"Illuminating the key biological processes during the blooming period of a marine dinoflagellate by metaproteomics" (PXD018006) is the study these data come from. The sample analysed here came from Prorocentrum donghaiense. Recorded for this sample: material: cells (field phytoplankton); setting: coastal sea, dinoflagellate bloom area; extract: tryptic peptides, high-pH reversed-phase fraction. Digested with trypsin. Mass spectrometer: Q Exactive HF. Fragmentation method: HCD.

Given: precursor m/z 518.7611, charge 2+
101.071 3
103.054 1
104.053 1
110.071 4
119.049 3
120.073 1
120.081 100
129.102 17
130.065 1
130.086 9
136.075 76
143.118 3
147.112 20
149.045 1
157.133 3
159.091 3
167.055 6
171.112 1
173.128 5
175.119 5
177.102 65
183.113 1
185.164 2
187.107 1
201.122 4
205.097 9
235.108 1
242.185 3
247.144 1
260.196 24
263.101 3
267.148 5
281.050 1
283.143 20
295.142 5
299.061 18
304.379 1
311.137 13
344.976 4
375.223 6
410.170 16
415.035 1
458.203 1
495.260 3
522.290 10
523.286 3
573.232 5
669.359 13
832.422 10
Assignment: GFYFFDIK (confident, 99%)
Matched intensity: 84%
Cleavages seen: 6 of 7
Measured neutral mass: 1035.508 Da
Residues whose order the peaks leave open: G1-F2
Peaks accounted for:
101.071 3 unassigned
103.054 1 unassigned
104.053 1 unassigned
110.071 4 unassigned
119.049 3 unassigned
120.073 1 unassigned
120.081 100 immonium F
129.102 17 y1-H2O+
130.065 1 unassigned
130.086 9 y1-NH3+
136.075 76 immonium Y
143.118 3 unassigned
147.112 20 y1+
149.045 1 unassigned
157.133 3 unassigned
159.091 3 unassigned
167.055 6 unassigned
171.112 1 unassigned
173.128 5 unassigned
175.119 5 unassigned
177.102 65 a2+
183.113 1 unassigned
185.164 2 unassigned
187.107 1 unassigned
201.122 4 unassigned
205.097 9 b2+
235.108 1 int. FD-CO
242.185 3 y2-H2O+
247.144 1 unassigned
260.196 24 y2+
263.101 3 int. FD
267.148 5 int. FF-CO
281.050 1 unassigned
283.143 20 int. FY-CO
295.142 5 int. FF
299.061 18 unassigned
304.379 1 unassigned
311.137 13 int. FY
344.976 4 unassigned
375.223 6 y3+
410.170 16 int. FFD
415.035 1 unassigned
458.203 1 unassigned
495.260 3 unassigned
522.290 10 y4+
523.286 3 unassigned
573.232 5 int. YFFD
669.359 13 y5+
832.422 10 y6+